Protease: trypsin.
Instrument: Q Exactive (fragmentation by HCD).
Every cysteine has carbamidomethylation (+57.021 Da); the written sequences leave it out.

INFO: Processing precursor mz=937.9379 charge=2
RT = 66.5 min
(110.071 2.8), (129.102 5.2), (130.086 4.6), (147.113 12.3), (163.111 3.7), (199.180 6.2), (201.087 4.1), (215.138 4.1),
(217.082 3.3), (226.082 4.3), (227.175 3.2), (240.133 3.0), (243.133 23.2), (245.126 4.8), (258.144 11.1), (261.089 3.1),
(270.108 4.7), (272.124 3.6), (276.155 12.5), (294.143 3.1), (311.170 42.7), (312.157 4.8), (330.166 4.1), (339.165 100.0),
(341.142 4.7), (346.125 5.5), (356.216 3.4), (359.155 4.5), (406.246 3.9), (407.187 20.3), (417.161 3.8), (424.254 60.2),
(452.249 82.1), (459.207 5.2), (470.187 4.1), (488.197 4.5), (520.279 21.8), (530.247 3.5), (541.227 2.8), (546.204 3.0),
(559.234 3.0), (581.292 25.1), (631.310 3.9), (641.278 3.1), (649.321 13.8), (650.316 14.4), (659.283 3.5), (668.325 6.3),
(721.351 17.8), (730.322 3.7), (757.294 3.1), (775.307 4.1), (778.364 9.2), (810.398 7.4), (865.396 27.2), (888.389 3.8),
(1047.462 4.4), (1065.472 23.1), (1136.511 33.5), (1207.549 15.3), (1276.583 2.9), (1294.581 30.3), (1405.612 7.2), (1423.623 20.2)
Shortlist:
- (pyro)-QNLIESAAEASEELMEK (99%)
Elemental formula: C78H127N19O32S
Precursor mass error: -0.1 ppm
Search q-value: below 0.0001
Neutral mass: 1873.861 Da
Order not shown by the fragments: Q1-N2, E9-A10, L14-M15
Peak assignments: {"y1-H2O": 129.10, "y1-NH3": 130.09, "y1": 147.11, "internal LI-CO": 199.18, "internal AE": 201.09, "internal IE-CO": 215.14, "internal ES": 217.08, "b2": 226.08, "internal LI": 227.18, "internal IE": 243.13, "y2-H2O": 258.14, "internal ME": 261.09, "internal AAE": 272.12, "y2": 276.16, "a3": 311.17, "internal IES-H2O": 312.16, "internal IES": 330.17, "b3": 339.17, "internal SEE": 346.13, "internal LIE": 356.22, "internal ESAA": 359.16, "internal EASE": 417.16, "a4": 424.25, "b4": 452.25, "internal SEEL": 459.21, "y4": 520.28, "b5": 581.29, "y5-H2O": 631.31, "y5": 649.32, "b6-H2O": 650.32, "b6": 668.33, "b7-H2O": 721.35, "y6": 778.36, "b8": 810.40, "y7": 865.40, "y9-H2O": 1047.46, "y9": 1065.47, "y10": 1136.51, "y11": 1207.55, "y12": 1294.58, "y13-H2O": 1405.61, "y13": 1423.62}